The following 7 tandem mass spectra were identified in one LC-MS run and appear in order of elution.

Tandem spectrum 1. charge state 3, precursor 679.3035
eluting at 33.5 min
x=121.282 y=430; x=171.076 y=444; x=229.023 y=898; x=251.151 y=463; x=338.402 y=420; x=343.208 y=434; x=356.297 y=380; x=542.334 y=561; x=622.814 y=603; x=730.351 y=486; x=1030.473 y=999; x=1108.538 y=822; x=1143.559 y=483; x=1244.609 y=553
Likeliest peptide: ESSDSANTTIEDEDAKAPR (confidence 90%)
PTMs: none
Calculated mass: 2034.8978 Da
Taxon: Homo sapiens
Measured neutral mass: 2034.889 Da
Explained peaks:
x=121.282 y=430 n/a; x=171.076 y=444 n/a; x=229.023 y=898 n/a; x=251.151 y=463 n/a; x=338.402 y=420 n/a; x=343.208 y=434 y3; x=356.297 y=380 n/a; x=542.334 y=561 y5; x=622.814 y=603 y11 2+; x=730.351 y=486 y13 2+; x=1030.473 y=999 y9; x=1108.538 y=822 n/a; x=1143.559 y=483 y10; x=1244.609 y=553 y11

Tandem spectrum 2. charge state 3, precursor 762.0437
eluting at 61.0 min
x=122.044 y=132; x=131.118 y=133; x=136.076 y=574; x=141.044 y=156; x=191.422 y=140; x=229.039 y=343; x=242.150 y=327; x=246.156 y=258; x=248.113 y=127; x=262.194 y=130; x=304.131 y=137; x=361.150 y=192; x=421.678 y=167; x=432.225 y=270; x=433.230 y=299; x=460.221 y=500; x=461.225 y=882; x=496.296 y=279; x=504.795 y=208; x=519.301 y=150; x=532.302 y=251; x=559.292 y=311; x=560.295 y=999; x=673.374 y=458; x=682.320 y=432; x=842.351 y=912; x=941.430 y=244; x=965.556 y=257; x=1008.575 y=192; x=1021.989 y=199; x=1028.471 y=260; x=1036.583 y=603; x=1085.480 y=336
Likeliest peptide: LQGLRPVGSGAYGSVC[+57.0215]SAYDAR (confidence 90%)
PTMs: carbamidomethylation on C16
Calculated mass: 2283.1066 Da
Taxon: Homo sapiens
Measured neutral mass: 2283.109 Da
Explained peaks:
x=122.044 y=132 n/a; x=131.118 y=133 n/a; x=136.076 y=574 Y immonium; x=141.044 y=156 n/a; x=191.422 y=140 n/a; x=229.039 y=343 n/a; x=242.150 y=327 b2; x=246.156 y=258 y2; x=248.113 y=127 n/a; x=262.194 y=130 n/a; x=304.131 y=137 n/a; x=361.150 y=192 n/a; x=421.678 y=167 y7 2+; x=432.225 y=270 n/a; x=433.230 y=299 n/a; x=460.221 y=500 n/a; x=461.225 y=882 n/a; x=496.296 y=279 n/a; x=504.795 y=208 n/a; x=519.301 y=150 n/a; x=532.302 y=251 n/a; x=559.292 y=311 n/a; x=560.295 y=999 n/a; x=673.374 y=458 n/a; x=682.320 y=432 y6; x=842.351 y=912 y7; x=941.430 y=244 y8; x=965.556 y=257 b10; x=1008.575 y=192 n/a; x=1021.989 y=199 y20 2+; x=1028.471 y=260 n/a; x=1036.583 y=603 b11; x=1085.480 y=336 y10

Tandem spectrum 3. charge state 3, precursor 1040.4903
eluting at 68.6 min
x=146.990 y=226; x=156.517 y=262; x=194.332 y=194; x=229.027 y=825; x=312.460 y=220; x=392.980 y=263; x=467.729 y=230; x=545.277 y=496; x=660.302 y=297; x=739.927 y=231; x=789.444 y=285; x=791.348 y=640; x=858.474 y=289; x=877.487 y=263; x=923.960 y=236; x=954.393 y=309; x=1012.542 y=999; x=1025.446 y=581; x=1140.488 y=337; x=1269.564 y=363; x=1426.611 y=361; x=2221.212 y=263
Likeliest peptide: TTTKPFISITAQSSTESAQDAYMDGQGQR (confidence 90%)
PTMs: none
Calculated mass: 3118.4513 Da
Taxon: Homo sapiens
Measured neutral mass: 3118.449 Da
Explained peaks:
x=146.990 y=226 n/a; x=156.517 y=262 n/a; x=194.332 y=194 n/a; x=229.027 y=825 n/a; x=312.460 y=220 n/a; x=392.980 y=263 n/a; x=467.729 y=230 n/a; x=545.277 y=496 y5; x=660.302 y=297 y6; x=739.927 y=231 n/a; x=789.444 y=285 b7; x=791.348 y=640 y7; x=858.474 y=289 b8-H2O; x=877.487 y=263 n/a; x=923.960 y=236 n/a; x=954.393 y=309 y8; x=1012.542 y=999 n/a; x=1025.446 y=581 y9; x=1140.488 y=337 y10; x=1269.564 y=363 n/a; x=1426.611 y=361 y13; x=2221.212 y=263 n/a

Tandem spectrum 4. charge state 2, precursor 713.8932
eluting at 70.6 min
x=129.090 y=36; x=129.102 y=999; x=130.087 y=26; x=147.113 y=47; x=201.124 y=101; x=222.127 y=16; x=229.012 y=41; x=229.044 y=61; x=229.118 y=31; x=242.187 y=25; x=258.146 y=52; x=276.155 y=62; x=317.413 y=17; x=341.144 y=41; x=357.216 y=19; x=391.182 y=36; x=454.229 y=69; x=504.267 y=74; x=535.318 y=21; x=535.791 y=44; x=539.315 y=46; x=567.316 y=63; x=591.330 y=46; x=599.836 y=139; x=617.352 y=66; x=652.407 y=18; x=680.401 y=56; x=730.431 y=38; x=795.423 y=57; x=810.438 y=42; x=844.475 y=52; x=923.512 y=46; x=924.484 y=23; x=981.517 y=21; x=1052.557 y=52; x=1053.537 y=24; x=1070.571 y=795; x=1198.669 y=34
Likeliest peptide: DLKPENLLLDEK (confidence 99%)
PTMs: none
Calculated mass: 1425.7715 Da
Measured neutral mass: 1425.772 Da
Explained peaks:
x=129.090 y=36 n/a; x=129.102 y=999 y1-H2O; x=130.087 y=26 y1-NH3; x=147.113 y=47 y1; x=201.124 y=101 a2; x=222.127 y=16 n/a; x=229.012 y=41 n/a; x=229.044 y=61 n/a; x=229.118 y=31 b2; x=242.187 y=25 internal-LK; x=258.146 y=52 y2-H2O; x=276.155 y=62 y2; x=317.413 y=17 n/a; x=341.144 y=41 internal-PEN; x=357.216 y=19 b3; x=391.182 y=36 y3; x=454.229 y=69 internal-PENL; x=504.267 y=74 y4; x=535.318 y=21 n/a; x=535.791 y=44 y9 2+; x=539.315 y=46 n/a; x=567.316 y=63 b10-H2O 2+; x=591.330 y=46 y10-NH3 2+; x=599.836 y=139 y10 2+; x=617.352 y=66 y5; x=652.407 y=18 n/a; x=680.401 y=56 internal-PENLLL; x=730.431 y=38 y6; x=795.423 y=57 n/a; x=810.438 y=42 b7; x=844.475 y=52 y7; x=923.512 y=46 b8; x=924.484 y=23 n/a; x=981.517 y=21 n/a; x=1052.557 y=52 y9-H2O; x=1053.537 y=24 y9-NH3; x=1070.571 y=795 y9; x=1198.669 y=34 y10

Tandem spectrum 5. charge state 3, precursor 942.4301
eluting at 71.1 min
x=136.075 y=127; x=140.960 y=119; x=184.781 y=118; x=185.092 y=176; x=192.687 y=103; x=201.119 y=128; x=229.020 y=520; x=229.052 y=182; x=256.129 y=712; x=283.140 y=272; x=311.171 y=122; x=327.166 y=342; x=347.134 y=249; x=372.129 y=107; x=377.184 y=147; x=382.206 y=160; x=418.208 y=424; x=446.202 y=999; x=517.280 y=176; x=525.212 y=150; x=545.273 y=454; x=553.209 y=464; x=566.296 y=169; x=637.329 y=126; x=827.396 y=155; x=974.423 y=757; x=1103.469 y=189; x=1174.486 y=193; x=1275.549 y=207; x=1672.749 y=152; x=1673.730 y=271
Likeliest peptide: [+42.0106]-AAAAPAAAAASSEAPAASATAEPEAGDQDSR (confidence 90%)
PTMs: acetylation on the N-terminus
Calculated mass: 2824.2747 Da
Taxon: Homo sapiens
Measured neutral mass: 2824.268 Da
Explained peaks:
x=136.075 y=127 n/a; x=140.960 y=119 n/a; x=184.781 y=118 n/a; x=185.092 y=176 b2; x=192.687 y=103 n/a; x=201.119 y=128 n/a; x=229.020 y=520 n/a; x=229.052 y=182 n/a; x=256.129 y=712 b3; x=283.140 y=272 n/a; x=311.171 y=122 internal-AAAP; x=327.166 y=342 b4; x=347.134 y=249 n/a; x=372.129 y=107 n/a; x=377.184 y=147 y3; x=382.206 y=160 n/a; x=418.208 y=424 n/a; x=446.202 y=999 n/a; x=517.280 y=176 n/a; x=525.212 y=150 n/a; x=545.273 y=454 n/a; x=553.209 y=464 n/a; x=566.296 y=169 b7; x=637.329 y=126 b8; x=827.396 y=155 n/a; x=974.423 y=757 y9; x=1103.469 y=189 y10; x=1174.486 y=193 y11; x=1275.549 y=207 y12; x=1672.749 y=152 y17; x=1673.730 y=271 n/a

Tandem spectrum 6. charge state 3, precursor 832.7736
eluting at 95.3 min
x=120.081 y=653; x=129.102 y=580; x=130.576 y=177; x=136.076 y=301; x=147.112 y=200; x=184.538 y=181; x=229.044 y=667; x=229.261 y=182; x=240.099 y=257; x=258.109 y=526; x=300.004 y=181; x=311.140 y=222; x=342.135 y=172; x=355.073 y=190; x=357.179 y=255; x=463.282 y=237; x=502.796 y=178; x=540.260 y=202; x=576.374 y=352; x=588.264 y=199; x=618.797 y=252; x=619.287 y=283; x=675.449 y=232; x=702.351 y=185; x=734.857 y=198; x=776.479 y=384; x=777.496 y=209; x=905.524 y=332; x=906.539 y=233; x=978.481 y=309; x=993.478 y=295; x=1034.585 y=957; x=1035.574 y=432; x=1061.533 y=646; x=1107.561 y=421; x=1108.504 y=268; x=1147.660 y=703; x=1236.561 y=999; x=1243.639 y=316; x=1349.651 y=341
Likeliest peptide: KTSQIGESFEEILEETVISTKK (confidence 90%)
PTMs: none
Calculated mass: 2495.3007 Da
Taxon: Homo sapiens
Measured neutral mass: 2495.299 Da
Explained peaks:
x=120.081 y=653 F immonium; x=129.102 y=580 y1-H2O; x=130.576 y=177 n/a; x=136.076 y=301 n/a; x=147.112 y=200 y1; x=184.538 y=181 n/a; x=229.044 y=667 n/a; x=229.261 y=182 n/a; x=240.099 y=257 n/a; x=258.109 y=526 n/a; x=300.004 y=181 n/a; x=311.140 y=222 n/a; x=342.135 y=172 n/a; x=355.073 y=190 n/a; x=357.179 y=255 n/a; x=463.282 y=237 y4; x=502.796 y=178 n/a; x=540.260 y=202 n/a; x=576.374 y=352 y5; x=588.264 y=199 n/a; x=618.797 y=252 b11 2+; x=619.287 y=283 n/a; x=675.449 y=232 y6; x=702.351 y=185 n/a; x=734.857 y=198 n/a; x=776.479 y=384 y7; x=777.496 y=209 n/a; x=905.524 y=332 y8; x=906.539 y=233 n/a; x=978.481 y=309 b9; x=993.478 y=295 n/a; x=1034.585 y=957 y9; x=1035.574 y=432 n/a; x=1061.533 y=646 n/a; x=1107.561 y=421 n/a; x=1108.504 y=268 n/a; x=1147.660 y=703 y10; x=1236.561 y=999 b11; x=1243.639 y=316 n/a; x=1349.651 y=341 b12

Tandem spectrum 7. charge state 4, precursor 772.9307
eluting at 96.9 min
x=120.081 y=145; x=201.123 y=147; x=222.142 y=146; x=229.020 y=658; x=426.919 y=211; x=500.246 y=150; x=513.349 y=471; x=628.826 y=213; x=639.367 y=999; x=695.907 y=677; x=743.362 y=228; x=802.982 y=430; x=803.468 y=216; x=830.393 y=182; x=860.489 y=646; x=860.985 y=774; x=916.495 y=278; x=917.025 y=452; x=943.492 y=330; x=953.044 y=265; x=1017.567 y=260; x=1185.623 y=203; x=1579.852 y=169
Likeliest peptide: KEGNASGVSLLEALDTILPPTRPTDKPLR (confidence 90%)
PTMs: none
Calculated mass: 3087.6928 Da
Taxon: Homo sapiens
Measured neutral mass: 3087.694 Da
Explained peaks:
x=120.081 y=145 n/a; x=201.123 y=147 internal-SL; x=222.142 y=146 n/a; x=229.020 y=658 n/a; x=426.919 y=211 n/a; x=500.246 y=150 b5; x=513.349 y=471 y4; x=628.826 y=213 b13 2+; x=639.367 y=999 y11 2+; x=695.907 y=677 y12 2+; x=743.362 y=228 b8; x=802.982 y=430 y14 2+; x=803.468 y=216 n/a; x=830.393 y=182 b9; x=860.489 y=646 y15 2+; x=860.985 y=774 y15 2+ iso1; x=916.495 y=278 n/a; x=917.025 y=452 y16 2+; x=943.492 y=330 b10; x=953.044 y=265 n/a; x=1017.567 y=260 n/a; x=1185.623 y=203 b12; x=1579.852 y=169 n/a

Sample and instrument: Sampled organism(s): Homo sapiens. The peptides result from digestion with trypsin. Instrument: Orbitrap Eclipse; fragmentation: HCD.